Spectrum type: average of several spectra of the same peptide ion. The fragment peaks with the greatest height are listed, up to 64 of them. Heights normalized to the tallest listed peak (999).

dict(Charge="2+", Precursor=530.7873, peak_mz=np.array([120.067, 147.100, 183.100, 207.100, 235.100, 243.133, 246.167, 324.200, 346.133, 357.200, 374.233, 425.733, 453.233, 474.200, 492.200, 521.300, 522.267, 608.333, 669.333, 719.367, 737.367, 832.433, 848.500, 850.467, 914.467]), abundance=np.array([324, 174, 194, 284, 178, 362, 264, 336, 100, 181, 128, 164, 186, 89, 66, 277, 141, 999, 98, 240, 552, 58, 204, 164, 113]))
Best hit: Q(pyro)VLESFQVK
Est. probability: 0.99
Chemical formula: C49H77N11O15
Calculated mass: 1059.5601 Da
Share of listed intensity explained: 69%
Bonds covered: 6 of 8
Organism: Rattus norvegicus
Stretches of unproven order: Q1-V2, Q7-V8
Matched peaks:
internal LE	243.133
b3+	324.200
y3-NH3+	357.200
y3+	374.233
y7++	425.733
b4+	453.233
internal ESFQ	492.200
y4+	521.300
p-NH3++	522.267
y5+	608.333
b6-H2O+	669.333
y6-H2O+	719.367
y6+	737.367
y7-H2O+	832.433
y7+	850.467
b8+	914.467

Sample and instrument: The sample was prepared from Rattus norvegicus. Dissociation method: CID.